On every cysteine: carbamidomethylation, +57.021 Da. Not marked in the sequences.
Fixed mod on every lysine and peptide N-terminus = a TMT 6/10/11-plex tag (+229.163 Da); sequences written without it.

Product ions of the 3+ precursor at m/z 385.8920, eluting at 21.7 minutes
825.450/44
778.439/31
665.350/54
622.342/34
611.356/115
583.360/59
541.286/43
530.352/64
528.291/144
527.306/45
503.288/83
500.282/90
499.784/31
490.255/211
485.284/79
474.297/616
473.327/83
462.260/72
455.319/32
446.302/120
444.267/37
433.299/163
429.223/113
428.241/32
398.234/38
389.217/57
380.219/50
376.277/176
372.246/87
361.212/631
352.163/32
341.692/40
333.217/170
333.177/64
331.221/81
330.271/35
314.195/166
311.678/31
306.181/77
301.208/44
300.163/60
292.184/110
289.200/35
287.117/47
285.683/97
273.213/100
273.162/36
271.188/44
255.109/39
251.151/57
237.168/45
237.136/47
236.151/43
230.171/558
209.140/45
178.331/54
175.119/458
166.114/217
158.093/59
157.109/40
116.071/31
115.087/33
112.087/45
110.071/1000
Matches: {"MLHVDRR": "high, 99%"}
Modified residues: only the fixed ones
Molecular formula: C46[13C]4H87N16[15N]O12S
Calculated monoisotopic mass: 1154.6545 Da
Precursor error: -0.3 ppm
Share of listed intensity explained: 71%
From protein: Cleavage and polyadenylation specificity factor subunit 1 (CPSF1, Q10570)
Position in protein: 1383-1389
Organism: Homo sapiens
Neutral mass: 1154.654 Da
Ions assigned:
y1+ +R	175.12
y2+ +R	331.22
y2++	166.11
y4++ +VD	273.16
y5++ +H	341.69
y6++ +L	398.23
b1+ +M	361.21
b2+ +L	474.30
b3+ +H	611.36
b3++	306.18
b5+ +VD	825.45
y1-H2O+	157.11
y1-NH3+	158.09
y2-NH3+	314.20
y3-H2O+	428.24
y3-NH3+	429.22
y4-H2O+	527.31
y4-NH3+	528.29
y5-NH3+	665.35
y5-NH3++	333.18
y6-NH3+	778.44
a1+	333.22
a2+	446.30
a3+	583.36
p-NH3+++	380.22
int(HV-CO)	209.14
int(HV)	237.14
int(LH)	251.15
int(HVD)	352.16
H immonium	110.07
R-NH3 immonium	112.09
whole tag	230.17

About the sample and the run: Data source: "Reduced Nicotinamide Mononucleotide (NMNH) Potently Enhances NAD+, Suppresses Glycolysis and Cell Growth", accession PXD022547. Species sampled: Homo sapiens. The sample: material: cultured cells. The digestion used trypsin. Acquisition: HCD on Orbitrap Fusion Lumos.